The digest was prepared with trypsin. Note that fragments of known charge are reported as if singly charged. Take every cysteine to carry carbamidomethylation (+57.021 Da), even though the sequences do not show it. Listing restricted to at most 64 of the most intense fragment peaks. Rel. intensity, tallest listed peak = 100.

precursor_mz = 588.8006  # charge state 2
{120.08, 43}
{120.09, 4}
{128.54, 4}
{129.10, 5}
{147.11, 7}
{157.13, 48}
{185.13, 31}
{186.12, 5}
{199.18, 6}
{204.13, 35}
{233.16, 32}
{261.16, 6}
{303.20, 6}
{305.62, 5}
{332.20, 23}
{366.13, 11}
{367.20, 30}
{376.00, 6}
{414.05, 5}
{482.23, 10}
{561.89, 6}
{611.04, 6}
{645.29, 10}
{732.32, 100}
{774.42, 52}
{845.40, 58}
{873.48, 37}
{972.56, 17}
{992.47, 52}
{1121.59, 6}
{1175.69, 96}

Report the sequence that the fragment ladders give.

The neutral mass calculated from the precursor m/z 588.8006 and charge 2+ is 1175.587 Da.

Start at 19.018 (water plus a proton) and follow the y series from the C-terminus:
y1 147.11: +128.09 = K
y2 204.13: +57.02 = G
y3 367.20: +163.07 = Y
y4 482.23: +115.03 = D
y5 645.29: +163.06 = Y
y6 732.32: +87.03 = S
y7 845.40: +113.08 = L/I
y8 992.47: +147.07 = F
Beyond the last y ion, up to the whole peptide (MH+): 184.12 = possibly A + L/I (order not shown)

Reading the b ions from the N-terminus, with a proton (1.007) as the start:
b2 185.13: +184.12 = possibly A + L/I (order not shown)
b3 332.20: +147.07 = F

Combined: [gap 184.12]FLSYDYGK. These steps give only the mass of each gap. Leu and Ile weigh the same, so both are written L.

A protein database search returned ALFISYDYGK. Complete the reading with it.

Gap 184.12 -> AL (184.121)
Peptide mass: 1175.586 Da (calculated).

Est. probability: 99%
Annotated peaks:
immonium F 120.08
y1-H2O 129.10
y1 147.11
a2 157.13
b2 185.13
y2-H2O 186.12
y2 204.13
int. LF-CO 233.16
int. LF 261.16
b3 332.20
int. SYD 366.13
y3 367.20
y4 482.23
y5 645.29
y6 732.32
y7 845.40
y8 992.47